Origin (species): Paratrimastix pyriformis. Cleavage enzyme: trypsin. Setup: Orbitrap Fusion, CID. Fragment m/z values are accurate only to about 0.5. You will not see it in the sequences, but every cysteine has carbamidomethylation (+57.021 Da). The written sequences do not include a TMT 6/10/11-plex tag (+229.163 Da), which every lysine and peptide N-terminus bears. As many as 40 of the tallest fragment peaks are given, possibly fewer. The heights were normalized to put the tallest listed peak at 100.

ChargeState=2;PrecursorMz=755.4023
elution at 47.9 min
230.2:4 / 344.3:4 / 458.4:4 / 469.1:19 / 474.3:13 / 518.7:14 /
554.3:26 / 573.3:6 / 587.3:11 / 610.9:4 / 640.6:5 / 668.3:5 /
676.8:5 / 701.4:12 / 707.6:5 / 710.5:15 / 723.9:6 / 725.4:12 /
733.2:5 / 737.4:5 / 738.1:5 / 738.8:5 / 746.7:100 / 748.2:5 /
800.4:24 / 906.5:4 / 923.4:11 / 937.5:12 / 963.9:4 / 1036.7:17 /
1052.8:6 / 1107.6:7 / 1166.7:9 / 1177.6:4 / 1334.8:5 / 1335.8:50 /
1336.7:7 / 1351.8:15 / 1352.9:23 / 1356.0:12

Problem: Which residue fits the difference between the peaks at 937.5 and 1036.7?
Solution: A difference of 99.2 is observed; it matches valine (V), residue mass 99.1.

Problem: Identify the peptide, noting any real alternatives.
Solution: NNENVHVAIDR
Estimated confidence: confident

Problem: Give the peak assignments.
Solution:
b1	344.3
b2	458.4
y4	474.3
b8++	554.3
y5	573.3
b3	587.3
b9++	610.9
b4	701.4
y6	710.5
precursor-H2O++	746.7
b5	800.4
y8-NH3	906.5
y8	923.4
b6	937.5
b7	1036.7
y9	1052.8
b8	1107.6
y10	1166.7
b10	1335.8
b10 isotope	1336.7

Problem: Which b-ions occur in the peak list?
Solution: b1, b2, b3, b4, b5, b6, b7, b8, b9 and b10.

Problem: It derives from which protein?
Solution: G domain-containing protein (PAPYR_1202, A0ABQ8UT84), residues 175 to 185.

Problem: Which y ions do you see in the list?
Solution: y4, y5, y6, y8, y9 and y10.